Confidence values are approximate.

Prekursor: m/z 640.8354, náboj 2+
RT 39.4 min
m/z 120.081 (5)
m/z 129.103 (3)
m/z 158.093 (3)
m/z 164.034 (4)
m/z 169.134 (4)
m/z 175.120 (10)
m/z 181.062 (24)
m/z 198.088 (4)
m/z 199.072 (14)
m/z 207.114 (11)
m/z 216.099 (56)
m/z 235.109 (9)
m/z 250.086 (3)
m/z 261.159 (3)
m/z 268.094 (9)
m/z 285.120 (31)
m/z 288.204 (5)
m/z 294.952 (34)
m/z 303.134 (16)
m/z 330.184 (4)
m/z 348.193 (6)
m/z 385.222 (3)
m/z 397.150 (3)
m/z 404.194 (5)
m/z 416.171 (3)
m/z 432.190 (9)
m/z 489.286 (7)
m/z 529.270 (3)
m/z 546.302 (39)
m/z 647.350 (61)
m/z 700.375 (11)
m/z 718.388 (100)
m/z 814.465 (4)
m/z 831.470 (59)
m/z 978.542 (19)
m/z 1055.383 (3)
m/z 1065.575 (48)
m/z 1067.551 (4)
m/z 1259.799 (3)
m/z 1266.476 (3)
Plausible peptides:
- SQSFLATGSNLR, probability 0.99
Mods: none; Precursor error: +3.3 ppm; Share of listed intensity explained: 82%; Backbone bonds with an ion: 8 of 11; From protein: Septin-10 (SEPTIN10, Q9P0V9); Species: Homo sapiens; Measured neutral mass: 1279.656 Da; Order not fixed by the main ion series: S1-Q2, G8-N10
Fragment ions: 120.081 imm F; 158.093 y1-NH3; 175.120 y1; 198.088 b2-H2O; 199.072 b2-NH3; 207.114 int(SF-CO); 216.099 b2; 235.109 int(SF); 261.159 int(FL); 285.120 b3-H2O; 288.204 y2; 303.134 b3; 330.184 int(SFL-H2O); 348.193 int(SFL); 385.222 y3-NH3; 432.190 b4-H2O; 546.302 y5; 647.350 y6; 700.375 y7-H2O; 718.388 y7; 831.470 y8; 978.542 y9; 1065.575 y10

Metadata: Sample origin: Homo sapiens. Fragmentation: HCD.